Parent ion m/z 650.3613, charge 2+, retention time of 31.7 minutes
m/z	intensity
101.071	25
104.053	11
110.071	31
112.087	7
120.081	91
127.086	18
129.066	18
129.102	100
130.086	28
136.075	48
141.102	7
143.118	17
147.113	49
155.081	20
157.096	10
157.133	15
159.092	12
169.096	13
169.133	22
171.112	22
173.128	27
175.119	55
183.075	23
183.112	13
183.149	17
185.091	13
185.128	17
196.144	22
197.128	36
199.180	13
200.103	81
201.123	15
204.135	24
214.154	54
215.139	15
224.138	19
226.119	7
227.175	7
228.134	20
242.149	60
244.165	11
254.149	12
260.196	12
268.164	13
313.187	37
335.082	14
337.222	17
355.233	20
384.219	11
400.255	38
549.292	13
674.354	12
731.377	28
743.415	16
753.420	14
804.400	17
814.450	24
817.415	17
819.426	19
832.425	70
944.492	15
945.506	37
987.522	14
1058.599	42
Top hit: AQLAVGNVM(ox)PVGK
Posterior probability: 90%
Alternatives: -
Modified residues: oxidation on M9
Formula: C56H98N16O17S
Calculated monoisotopic mass: 1298.7017 Da
Bonds covered: 8 of 12
Observed mass: 1298.708 Da
Residues whose order the peaks leave open: A1-Q2, G6-V8, P10-V11
Fragment assignments:
101.071 → immonium Q
104.053 → immonium M
129.102 → y1-H2O
130.086 → y1-NH3
147.113 → y1
183.075 → b2-NH3
200.103 → b2
204.135 → y2
228.134 → AVG internal
254.149 → PVG internal
313.187 → b3
384.219 → b4
400.255 → y4
753.420 → b8
817.415 → y8
987.522 → y10

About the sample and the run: Sample species: Prorocentrum donghaiense. Sample conditions: material: cells (field phytoplankton); setting: coastal sea, dinoflagellate bloom area; extract: tryptic peptides, high-pH reversed-phase fraction. The proteins had been digested by trypsin. Instrument: Q Exactive HF (fragmentation by HCD).